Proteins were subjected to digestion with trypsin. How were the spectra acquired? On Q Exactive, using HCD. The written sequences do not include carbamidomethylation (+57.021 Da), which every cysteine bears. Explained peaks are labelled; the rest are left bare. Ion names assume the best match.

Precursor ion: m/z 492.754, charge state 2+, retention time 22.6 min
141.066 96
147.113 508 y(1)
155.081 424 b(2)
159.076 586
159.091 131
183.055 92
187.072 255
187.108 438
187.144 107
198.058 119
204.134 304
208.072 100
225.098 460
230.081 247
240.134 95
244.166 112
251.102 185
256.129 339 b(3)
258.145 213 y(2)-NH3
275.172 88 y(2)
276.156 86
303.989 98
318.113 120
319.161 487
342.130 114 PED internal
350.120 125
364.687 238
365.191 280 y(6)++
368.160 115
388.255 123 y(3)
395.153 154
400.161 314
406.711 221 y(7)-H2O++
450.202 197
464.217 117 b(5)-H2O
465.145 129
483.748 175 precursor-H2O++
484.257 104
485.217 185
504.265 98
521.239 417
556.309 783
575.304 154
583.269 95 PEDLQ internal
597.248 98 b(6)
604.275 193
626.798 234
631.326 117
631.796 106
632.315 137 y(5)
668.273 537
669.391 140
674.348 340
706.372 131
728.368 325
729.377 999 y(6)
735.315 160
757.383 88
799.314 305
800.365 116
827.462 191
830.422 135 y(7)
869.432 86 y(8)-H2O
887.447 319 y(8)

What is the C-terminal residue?
Lysine (K).

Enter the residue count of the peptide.
It has 9 residues.

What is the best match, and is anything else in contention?
#1 PGTPEDLQK [confident]

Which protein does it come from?
Uncharacterized protein C3orf26 homolog (Q2T9Y1), residues 89 to 97 (not unique: other genes encoding it, 1).